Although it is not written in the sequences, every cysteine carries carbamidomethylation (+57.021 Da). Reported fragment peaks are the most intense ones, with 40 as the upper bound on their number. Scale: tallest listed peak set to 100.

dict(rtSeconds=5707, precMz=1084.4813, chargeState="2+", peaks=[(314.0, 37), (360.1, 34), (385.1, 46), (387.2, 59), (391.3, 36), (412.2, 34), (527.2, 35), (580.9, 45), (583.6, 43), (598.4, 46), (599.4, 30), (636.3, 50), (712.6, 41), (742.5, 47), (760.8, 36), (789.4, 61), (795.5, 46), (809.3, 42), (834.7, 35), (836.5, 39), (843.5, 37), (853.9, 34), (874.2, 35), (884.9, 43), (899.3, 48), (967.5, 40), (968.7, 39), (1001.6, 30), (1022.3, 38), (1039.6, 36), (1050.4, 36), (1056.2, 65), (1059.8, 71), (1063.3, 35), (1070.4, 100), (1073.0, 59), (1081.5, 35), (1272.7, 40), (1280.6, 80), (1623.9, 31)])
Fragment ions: 391.3 [y3] | 636.3 [y5] | 836.5 [y7] | 967.5 [y8] | 1280.6 [y11] | 1623.9 [y14] | 789.4 [b8] | 412.2 [b5-H2O] | 527.2 [b6-H2O]
Match: SAEAADEDVAEIMAENMMLK, probability 0.90
Mods: none
Calculated monoisotopic mass: 2166.9483 Da
Precursor mass error: -0.1 ppm
Cleavages seen: 7 of 19
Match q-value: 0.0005

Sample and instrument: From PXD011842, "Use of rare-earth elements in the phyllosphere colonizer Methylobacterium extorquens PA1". Derived from Methylorubrum extorquens PA1. Recorded for this sample: strain: PA1; material: bacterial cells. The peptides come from proteins digested with trypsin. MS2 spectra: HCD, acquired on Orbitrap Fusion. Expect fragment mass errors of up to 0.5 m/z.